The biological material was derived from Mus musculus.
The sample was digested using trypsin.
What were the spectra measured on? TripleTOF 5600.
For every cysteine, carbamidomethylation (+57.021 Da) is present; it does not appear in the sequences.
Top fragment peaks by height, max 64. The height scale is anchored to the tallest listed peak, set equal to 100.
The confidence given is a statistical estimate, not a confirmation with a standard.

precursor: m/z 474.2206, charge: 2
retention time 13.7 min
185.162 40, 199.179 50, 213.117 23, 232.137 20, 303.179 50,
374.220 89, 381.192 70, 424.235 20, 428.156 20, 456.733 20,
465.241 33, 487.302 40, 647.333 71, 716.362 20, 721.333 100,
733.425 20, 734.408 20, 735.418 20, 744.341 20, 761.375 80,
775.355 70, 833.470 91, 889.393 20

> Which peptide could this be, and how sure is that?
1. GENCIAAGR (confident, 99%)

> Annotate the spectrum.
232.137 y2
303.179 y3
374.220 y4
487.302 y5
647.333 y6
761.375 y7
381.192 y7^2
744.341 y7-17

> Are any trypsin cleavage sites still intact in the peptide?
No.